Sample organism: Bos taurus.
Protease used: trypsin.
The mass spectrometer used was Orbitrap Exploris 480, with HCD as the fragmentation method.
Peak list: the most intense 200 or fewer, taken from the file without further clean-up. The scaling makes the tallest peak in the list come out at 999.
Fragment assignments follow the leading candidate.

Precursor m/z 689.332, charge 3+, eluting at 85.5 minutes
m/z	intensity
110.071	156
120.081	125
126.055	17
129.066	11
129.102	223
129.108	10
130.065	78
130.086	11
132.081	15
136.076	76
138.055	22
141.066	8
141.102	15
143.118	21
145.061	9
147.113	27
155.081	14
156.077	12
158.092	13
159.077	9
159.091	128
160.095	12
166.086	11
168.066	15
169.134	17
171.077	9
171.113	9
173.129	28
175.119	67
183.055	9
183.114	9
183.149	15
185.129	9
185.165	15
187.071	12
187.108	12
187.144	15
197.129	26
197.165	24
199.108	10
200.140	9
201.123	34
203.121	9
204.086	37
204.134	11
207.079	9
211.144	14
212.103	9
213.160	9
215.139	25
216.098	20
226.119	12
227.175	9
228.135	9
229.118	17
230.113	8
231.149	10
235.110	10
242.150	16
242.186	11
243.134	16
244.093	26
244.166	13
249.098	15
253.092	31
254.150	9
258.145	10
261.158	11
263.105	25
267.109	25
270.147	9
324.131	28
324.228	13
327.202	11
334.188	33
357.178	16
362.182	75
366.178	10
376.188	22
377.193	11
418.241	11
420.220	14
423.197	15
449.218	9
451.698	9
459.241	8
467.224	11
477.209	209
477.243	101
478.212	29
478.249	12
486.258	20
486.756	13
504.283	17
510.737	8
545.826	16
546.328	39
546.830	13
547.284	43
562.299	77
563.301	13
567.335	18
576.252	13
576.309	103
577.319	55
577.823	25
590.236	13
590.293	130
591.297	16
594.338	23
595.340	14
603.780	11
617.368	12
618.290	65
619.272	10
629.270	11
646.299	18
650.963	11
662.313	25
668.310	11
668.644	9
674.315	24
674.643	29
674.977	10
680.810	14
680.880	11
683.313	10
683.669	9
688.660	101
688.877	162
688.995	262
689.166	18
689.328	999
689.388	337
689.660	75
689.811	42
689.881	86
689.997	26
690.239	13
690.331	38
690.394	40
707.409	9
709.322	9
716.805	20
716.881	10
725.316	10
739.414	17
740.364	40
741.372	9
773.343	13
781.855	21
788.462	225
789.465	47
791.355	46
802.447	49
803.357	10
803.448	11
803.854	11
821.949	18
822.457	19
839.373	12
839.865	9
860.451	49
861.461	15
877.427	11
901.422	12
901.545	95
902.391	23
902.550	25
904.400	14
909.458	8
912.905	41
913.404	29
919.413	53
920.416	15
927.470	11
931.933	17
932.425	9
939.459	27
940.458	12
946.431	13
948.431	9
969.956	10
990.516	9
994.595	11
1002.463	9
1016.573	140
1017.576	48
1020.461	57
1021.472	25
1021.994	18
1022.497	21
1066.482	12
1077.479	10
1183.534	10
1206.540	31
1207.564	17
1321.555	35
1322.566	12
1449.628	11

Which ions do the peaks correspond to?
120.08 is imm. F, 129.10 is y1-H2O, 130.09 is y1-NH3, 147.11 is y1, 159.09 is imm. W, 160.10 is imm. W isotope, 242.19 is b2, 357.18 is internal DLQ, 376.19 is internal IFD, 377.19 is internal IFD isotope, 418.24 is y3, 451.70 is y7-NH3²⁺, 504.28 is b4, 510.74 is y8²⁺, 547.28 is y4, 617.37 is b5, 662.31 is y5, 716.81 is y11-NH3²⁺, 725.32 is y11²⁺, 773.34 is y6-H2O, 781.86 is y12²⁺, 791.36 is y6, 839.37 is y13²⁺, 860.45 is b7, 861.46 is b7 isotope, 902.39 is y7-NH3, 904.40 is y14-NH3²⁺, 912.91 is y14²⁺, 913.40 is y14²⁺ isotope, 919.41 is y7, 920.42 is y7 isotope, 1020.46 is y8, 1021.47 is y8 isotope, 1206.54 is y9, 1449.63 is y11

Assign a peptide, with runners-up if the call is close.
KIFDLQDWTQEDERDK
Match probability: 99%
Not ruled out: nothing close

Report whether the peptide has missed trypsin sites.
After K1 and R14; 2 in total.

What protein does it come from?
Succinate--CoA ligase [ADP-forming] subunit beta, mitochondrial (SUCLA2, Q148D5), residues 287 to 302.

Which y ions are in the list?
y1, y3, y4, y5, y6, y7, y8, y9, y11, y12, y13 and y14.

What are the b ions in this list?
b2, b4, b5 and b7.